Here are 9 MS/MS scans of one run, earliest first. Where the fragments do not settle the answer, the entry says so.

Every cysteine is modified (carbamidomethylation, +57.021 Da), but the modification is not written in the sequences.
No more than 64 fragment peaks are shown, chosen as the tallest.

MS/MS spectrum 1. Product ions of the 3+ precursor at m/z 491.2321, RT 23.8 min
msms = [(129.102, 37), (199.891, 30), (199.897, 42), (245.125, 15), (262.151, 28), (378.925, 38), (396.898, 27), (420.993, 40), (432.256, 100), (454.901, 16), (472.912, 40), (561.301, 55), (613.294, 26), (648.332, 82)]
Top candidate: AKS[Phospho]TQDLSEGISR (prob. 0.60); alternatively AKST[Phospho]QDLSEGISR (prob. 0.30)
These differ only in where the modification sits.
Annotated peaks (first sequence): 245.125 (y(2)-NH3+) | 262.151 (y(2)+) | 432.256 (y(4)+) | 561.301 (y(5)+) | 613.294 (b(6)-H3PO4+) | 648.332 (y(6)+)

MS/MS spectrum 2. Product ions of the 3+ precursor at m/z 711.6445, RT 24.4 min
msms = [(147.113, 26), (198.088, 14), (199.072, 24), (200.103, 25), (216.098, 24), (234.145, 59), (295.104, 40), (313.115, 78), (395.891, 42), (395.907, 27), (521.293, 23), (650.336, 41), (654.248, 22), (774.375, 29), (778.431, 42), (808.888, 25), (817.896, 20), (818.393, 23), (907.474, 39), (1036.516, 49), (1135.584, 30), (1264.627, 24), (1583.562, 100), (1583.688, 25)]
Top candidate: QSNASS[Phospho]DVEVEEKETSVSK (prob. 0.90); alternatively QSNAS[Phospho]SDVEVEEKETSVSK (prob. 0.05)
These differ only in where the modification sits.
Modifications: phosphorylation on S6; Precursor mass error: -1.9 ppm; Bonds covered: 10 of 18
Annotated peaks (first sequence): 147.113 (y(1)+) | 198.088 (b(2)-H2O+) | 199.072 (b(2)-NH3+) | 216.098 (b(2)+) | 234.145 (y(2)+) | 313.115 (b(3)-NH3+) | 521.293 (y(5)+) | 650.336 (y(6)+) | 774.375 (y(14)-H3PO4++) | 778.431 (y(7)+) | 817.896 (y(15)-H3PO4++) | 818.393 (y(15)-H3PO4++ isotope) | 907.474 (y(8)+) | 1036.516 (y(9)+) | 1135.584 (y(10)+) | 1264.627 (y(11)+)

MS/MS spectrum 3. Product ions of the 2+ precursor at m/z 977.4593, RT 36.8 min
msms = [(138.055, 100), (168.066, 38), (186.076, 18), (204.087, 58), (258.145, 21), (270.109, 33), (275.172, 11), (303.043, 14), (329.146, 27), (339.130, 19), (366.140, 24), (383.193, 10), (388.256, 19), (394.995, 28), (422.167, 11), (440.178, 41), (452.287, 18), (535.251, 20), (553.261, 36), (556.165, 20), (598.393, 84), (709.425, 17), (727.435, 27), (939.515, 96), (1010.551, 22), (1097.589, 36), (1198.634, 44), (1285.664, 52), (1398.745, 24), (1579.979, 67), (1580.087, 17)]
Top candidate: TSS[Phospho]AELSTSAPDEPLLQK (prob. 0.45); alternatively TS[Phospho]SAELSTSAPDEPLLQK (prob. 0.35); alternatively T[Phospho]SSAELSTSAPDEPLLQK (prob. 0.15)
These differ only in where the modification sits.
Annotated peaks (first sequence): 258.145 (y(2)-NH3+) | 275.172 (y(2)+) | 329.146 (b(4)-H3PO4+) | 388.256 (y(3)+) | 452.287 (int(PLLQ)) | 556.165 (b(5)+) | 598.393 (y(5)+) | 709.425 (y(6)-H2O+) | 727.435 (y(6)+) | 939.515 (y(8)+) | 1010.551 (y(9)+) | 1097.589 (y(10)+) | 1198.634 (y(11)+) | 1285.664 (y(12)+) | 1398.745 (y(13)+)

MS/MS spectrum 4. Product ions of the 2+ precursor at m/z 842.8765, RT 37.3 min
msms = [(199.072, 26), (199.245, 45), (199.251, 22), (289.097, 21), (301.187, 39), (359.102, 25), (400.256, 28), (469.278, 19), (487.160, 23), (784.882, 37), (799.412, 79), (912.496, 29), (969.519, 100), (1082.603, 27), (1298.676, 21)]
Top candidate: QCSELGICAVS[Phospho]VGPK (prob. 0.99)
Modifications: phosphorylation on S11; Precursor mass error: +1.4 ppm; Bonds covered: 3 of 14
Annotated peaks: 289.097 (b(2)+) | 301.187 (y(3)+) | 359.102 (b(3)-NH3+) | 400.256 (y(4)+) | 469.278 (y(5)-H3PO4+) | 487.160 (b(4)-H2O+) | 799.412 (y(8)-H3PO4+) | 912.496 (y(9)-H3PO4+) | 969.519 (y(10)-H3PO4+) | 1082.603 (y(11)-H3PO4+) | 1298.676 (y(13)-H3PO4+)

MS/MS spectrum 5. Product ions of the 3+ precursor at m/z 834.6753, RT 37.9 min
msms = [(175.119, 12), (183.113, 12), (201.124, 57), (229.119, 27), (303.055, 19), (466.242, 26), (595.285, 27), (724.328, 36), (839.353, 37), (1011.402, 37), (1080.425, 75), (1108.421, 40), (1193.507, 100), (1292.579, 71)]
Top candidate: EVFSSCSSEVVLS[Phospho]GDDEEYQR (prob. 0.90)
Modifications: phosphorylation on S13; Precursor mass error: +4.0 ppm; Bonds covered: 7 of 20
Annotated peaks: 175.119 (y(1)+) | 201.124 (a(2)+) | 229.119 (b(2)+) | 466.242 (y(3)+) | 595.285 (y(4)+) | 724.328 (y(5)+) | 839.353 (y(6)+) | 1011.402 (y(8)+) | 1080.425 (y(9)-H3PO4+) | 1193.507 (b(11)-H2O+) | 1292.579 (y(11)-H3PO4+)

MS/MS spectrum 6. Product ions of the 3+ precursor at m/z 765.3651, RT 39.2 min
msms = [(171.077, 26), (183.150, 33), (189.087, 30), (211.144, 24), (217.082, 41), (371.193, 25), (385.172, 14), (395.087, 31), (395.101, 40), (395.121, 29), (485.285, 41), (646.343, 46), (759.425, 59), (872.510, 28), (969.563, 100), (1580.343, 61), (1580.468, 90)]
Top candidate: TDSVKT[Phospho]PESEGNPLLEQLEK (prob. 0.35); alternatively TDS[Phospho]VKTPESEGNPLLEQLEK (prob. 0.30); alternatively TDSVKTPES[Phospho]EGNPLLEQLEK (prob. 0.25)
These differ only in where the modification sits.
Annotated peaks (first sequence): 183.150 (int(PL-CO)) | 189.087 (a(2)+) | 211.144 (int(PL)) | 217.082 (b(2)+) | 371.193 (int(LEQ)) | 385.172 (b(4)-H2O+) | 485.285 (y(8)++) | 646.343 (y(5)+) | 759.425 (y(6)+) | 872.510 (y(7)+) | 969.563 (y(8)+)

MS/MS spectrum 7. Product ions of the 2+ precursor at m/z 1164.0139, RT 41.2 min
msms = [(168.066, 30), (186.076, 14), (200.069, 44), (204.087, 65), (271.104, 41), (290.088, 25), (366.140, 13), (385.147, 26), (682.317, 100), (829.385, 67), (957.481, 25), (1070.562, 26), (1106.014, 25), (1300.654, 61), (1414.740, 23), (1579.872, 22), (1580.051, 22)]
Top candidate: SGSSS[Phospho]PDSEITELKFPSINHD (prob. 0.30); alternatively SGSSSPDS[Phospho]EITELKFPSINHD (prob. 0.20); alternatively SGSS[Phospho]SPDSEITELKFPSINHD (prob. 0.20); alternatively SGS[Phospho]SSPDSEITELKFPSINHD (prob. 0.15); alternatively other (prob. 0.15)
These differ only in where the modification sits.
Annotated peaks (first sequence): 271.104 (y(2)+) | 385.147 (y(3)+) | 682.317 (y(6)+) | 829.385 (y(7)+) | 957.481 (y(8)+) | 1070.562 (y(9)+) | 1300.654 (y(11)+)

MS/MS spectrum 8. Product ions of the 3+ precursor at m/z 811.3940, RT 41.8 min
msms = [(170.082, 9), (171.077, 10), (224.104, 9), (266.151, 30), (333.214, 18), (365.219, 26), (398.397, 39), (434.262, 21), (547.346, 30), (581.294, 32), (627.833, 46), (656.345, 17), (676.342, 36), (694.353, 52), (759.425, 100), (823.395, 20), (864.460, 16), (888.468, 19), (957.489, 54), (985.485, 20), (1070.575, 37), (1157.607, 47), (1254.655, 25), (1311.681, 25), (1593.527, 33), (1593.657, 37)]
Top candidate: TDPPAVNGASLGPSIS[Phospho]EPDLTSVK (prob. 0.99)
Modifications: phosphorylation on S16; Precursor mass error: +3.4 ppm; Bonds covered: 7 of 23
Annotated peaks: 266.151 (int(PPA)) | 333.214 (y(3)+) | 365.219 (int(PPAV)) | 434.262 (y(4)+) | 547.346 (y(5)+) | 581.294 (b(6)+) | 627.833 (y(12)-H3PO4++) | 656.345 (y(13)-H3PO4++) | 759.425 (y(7)+) | 823.395 (b(9)+) | 888.468 (y(8)+) | 957.489 (y(9)-H3PO4+) | 1070.575 (y(10)-H3PO4+) | 1157.607 (y(11)-H3PO4+) | 1254.655 (y(12)-H3PO4+) | 1311.681 (y(13)-H3PO4+)

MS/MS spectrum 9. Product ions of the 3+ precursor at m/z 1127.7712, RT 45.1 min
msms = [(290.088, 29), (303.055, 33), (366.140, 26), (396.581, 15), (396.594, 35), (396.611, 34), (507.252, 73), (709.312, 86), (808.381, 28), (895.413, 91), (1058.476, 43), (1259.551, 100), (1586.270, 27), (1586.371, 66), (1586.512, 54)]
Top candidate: SSS[Phospho]EDDDLDVESDFDDASINSYSVSDGSTSR (prob. 0.15); alternatively SS[Phospho]SEDDDLDVESDFDDASINSYSVSDGSTSR (prob. 0.15); alternatively S[Phospho]SSEDDDLDVESDFDDASINSYSVSDGSTSR (prob. 0.15); alternatively SSSEDDDLDVES[Phospho]DFDDASINSYSVSDGSTSR (prob. 0.10); alternatively other (prob. 0.45)
These differ only in where the modification sits.
Annotated peaks (first sequence): 507.252 (y(5)+) | 709.312 (y(7)+) | 808.381 (y(8)+) | 895.413 (y(9)+) | 1058.476 (y(10)+) | 1259.551 (y(12)+)

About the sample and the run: This sample is of Homo sapiens origin. Conditions of this sample: strain: U2OS; material: cells; genotype: stable HA-RelA expression; treatment: vehicle (DMSO); dose: 0.1% DMSO; time: 120 min; medium: DMEM with 10% FBS; extract: anti-HA RelA immunoprecipitation, TiO2 phosphopeptide enrichment. Proteolysis: trypsin. The measurements used Q Exactive HF as the mass spectrometer and HCD for fragmentation.